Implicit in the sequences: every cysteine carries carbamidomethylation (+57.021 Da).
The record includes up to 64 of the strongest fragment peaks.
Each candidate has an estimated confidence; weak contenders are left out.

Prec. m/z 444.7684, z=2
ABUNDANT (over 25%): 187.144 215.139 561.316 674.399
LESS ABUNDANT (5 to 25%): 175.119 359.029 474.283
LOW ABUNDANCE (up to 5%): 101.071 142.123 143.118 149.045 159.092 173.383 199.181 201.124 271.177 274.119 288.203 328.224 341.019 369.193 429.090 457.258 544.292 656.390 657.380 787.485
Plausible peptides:
#1 TLLSWIR	0.99
Chemical formula: C42H69N11O10
Calculated monoisotopic mass: 887.5229 Da
Precursor error: -0.7 ppm
Protein: DUF202 domain-containing protein (FEAC_21350, A0A0D8FT70)
Taxon: Ferrimicrobium acidiphilum
Order not fixed by the main ion series: none
Peak identities: 159.092 = imm(W), 175.119 = y1, 187.144 = a2, 201.124 = LS internal, 215.139 = b2, 271.177 = y2-NH3, 274.119 = SW internal, 288.203 = y2, 328.224 = b3, 457.258 = y3-NH3, 474.283 = y3, 544.292 = y4-NH3, 561.316 = y4, 656.390 = y5-H2O, 674.399 = y5, 787.485 = y6

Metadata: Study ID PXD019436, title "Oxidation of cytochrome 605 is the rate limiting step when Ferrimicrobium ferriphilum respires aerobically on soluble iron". Sample organism: Ferrimicrobium acidiphilum DSM 19497. Conditions of this sample: strain: DSM 19497; material: cells. Proteolytic enzyme: trypsin. Spectra from Orbitrap Fusion, fragmentation method HCD.